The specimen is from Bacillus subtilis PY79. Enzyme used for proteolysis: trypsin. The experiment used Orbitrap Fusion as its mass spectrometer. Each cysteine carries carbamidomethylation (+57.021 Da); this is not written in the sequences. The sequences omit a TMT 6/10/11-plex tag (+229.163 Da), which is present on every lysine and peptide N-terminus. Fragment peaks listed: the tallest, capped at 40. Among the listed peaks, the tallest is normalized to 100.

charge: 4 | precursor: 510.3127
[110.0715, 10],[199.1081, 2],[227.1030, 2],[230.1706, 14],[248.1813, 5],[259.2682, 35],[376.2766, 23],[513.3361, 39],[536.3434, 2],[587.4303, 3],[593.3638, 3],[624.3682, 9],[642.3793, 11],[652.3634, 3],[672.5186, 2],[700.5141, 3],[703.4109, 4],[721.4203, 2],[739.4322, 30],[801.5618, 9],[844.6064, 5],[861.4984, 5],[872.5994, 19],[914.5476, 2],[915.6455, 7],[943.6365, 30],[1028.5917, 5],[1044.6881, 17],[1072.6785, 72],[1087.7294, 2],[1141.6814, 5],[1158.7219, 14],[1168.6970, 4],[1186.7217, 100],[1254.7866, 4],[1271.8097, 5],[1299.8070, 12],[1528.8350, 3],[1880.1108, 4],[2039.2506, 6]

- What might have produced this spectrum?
  1. KLTAAENLPEHK (confident, 99%)

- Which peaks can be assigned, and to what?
  imm(H): 110.07
int(PE-CO): 199.11
int(PE): 227.10
intact tag: 230.17
y1: 376.28
y2: 513.34
b1: 587.43
y3-H2O: 624.37
y3: 642.38
a2: 672.52
b2: 700.51
y4-H2O: 721.42
y4: 739.43
b3: 801.56
a4: 844.61
b4: 872.60
a5: 915.65
b5: 943.64
a6: 1044.69
b6: 1072.68
a7: 1158.72
b7: 1186.72
a8: 1271.81
b8: 1299.81

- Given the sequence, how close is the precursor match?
  Error in ppm: +1.3 (calculated m/z 510.3121).